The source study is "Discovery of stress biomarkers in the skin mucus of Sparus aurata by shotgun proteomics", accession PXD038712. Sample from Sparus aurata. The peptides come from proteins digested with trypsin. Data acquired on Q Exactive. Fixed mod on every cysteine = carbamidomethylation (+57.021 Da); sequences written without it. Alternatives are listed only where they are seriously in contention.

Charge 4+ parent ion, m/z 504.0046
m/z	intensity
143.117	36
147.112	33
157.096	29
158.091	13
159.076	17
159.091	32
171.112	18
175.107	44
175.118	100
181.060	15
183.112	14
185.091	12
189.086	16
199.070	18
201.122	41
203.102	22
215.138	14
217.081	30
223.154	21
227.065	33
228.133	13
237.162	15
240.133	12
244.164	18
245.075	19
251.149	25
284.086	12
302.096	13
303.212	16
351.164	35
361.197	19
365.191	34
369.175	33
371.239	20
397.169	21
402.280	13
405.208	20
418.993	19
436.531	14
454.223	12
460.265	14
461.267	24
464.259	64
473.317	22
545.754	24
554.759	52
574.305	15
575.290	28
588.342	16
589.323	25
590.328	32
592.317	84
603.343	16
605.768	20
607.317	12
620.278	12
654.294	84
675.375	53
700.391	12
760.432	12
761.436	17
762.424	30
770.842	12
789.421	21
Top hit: HLNLEYHSNMVSDAVKR, 0.99
Molecular formula: C86H137N27O27S
Monoisotopic mass: 2011.9898 Da
Intensity explained: 28%
Bond coverage: 12 of 16
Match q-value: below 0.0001
Protein: Isocitrate dehydrogenase [NAD] subunit, mitochondrial (IDH3B, A0A671UD41)
Taxon: Sparus aurata
Observed mass: 2011.989 Da
Order not fixed by the main ion series: H1-L2, L4-E5, Y6-H7, S8-N9
Peak annotations: y1-NH3 = 158.091, y1 = 175.118, a2 = 223.154, y4++ = 237.162, b2 = 251.149, y2 = 303.212, b3 = 365.191, y3 = 402.280, b7++ = 454.223, b4-H2O = 460.265, y4 = 473.317, b9-H2O++ = 545.754, b9++ = 554.759, y5 = 588.342, b5 = 607.317, b10++ = 620.278, y6 = 675.375, b13++ = 770.842